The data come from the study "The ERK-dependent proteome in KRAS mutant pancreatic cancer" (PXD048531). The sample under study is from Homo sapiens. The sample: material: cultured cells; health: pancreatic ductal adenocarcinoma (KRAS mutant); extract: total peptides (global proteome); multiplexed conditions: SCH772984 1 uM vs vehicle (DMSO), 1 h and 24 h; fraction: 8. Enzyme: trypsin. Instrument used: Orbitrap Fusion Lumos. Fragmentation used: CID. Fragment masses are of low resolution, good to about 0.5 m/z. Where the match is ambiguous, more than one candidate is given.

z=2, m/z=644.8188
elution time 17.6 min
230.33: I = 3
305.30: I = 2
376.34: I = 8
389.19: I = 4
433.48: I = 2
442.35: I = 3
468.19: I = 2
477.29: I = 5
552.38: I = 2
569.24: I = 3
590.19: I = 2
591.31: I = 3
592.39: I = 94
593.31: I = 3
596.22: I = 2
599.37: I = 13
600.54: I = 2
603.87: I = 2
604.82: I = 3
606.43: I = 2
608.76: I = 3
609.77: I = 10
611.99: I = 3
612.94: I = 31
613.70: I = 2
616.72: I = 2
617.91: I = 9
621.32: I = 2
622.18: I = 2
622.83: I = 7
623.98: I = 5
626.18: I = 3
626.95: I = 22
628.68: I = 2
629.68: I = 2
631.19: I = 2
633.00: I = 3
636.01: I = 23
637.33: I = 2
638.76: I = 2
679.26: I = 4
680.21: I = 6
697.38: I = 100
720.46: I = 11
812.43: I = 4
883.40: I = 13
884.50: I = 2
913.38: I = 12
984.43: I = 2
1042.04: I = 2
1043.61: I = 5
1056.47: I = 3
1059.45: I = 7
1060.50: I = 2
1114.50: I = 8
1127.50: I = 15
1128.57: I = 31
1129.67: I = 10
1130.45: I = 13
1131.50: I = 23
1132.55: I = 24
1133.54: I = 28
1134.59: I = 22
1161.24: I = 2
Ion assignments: b1 376.34 | y3-NH3 389.19 | b2 477.29 | y4 569.24 | b3 592.39 | b3 M+1 593.31 | parent-H2O++ 636.01 | y5-H2O 679.26 | y5 697.38 | b4 720.46 | y6 812.43 | b5 883.40 | b5 M+1 884.50 | y7 913.38 | b6 1043.61 | b7 1114.50
Peptide call: [+304.2071]-ATDQYC[+57.0215]AR
Match probability: 99%
Theoretical neutral mass: 1287.6202 Da
Share of listed intensity explained: 47%
Backbone bonds with an ion: 7 of 7
Observed mass: 1287.623 Da
Order taken from the database: none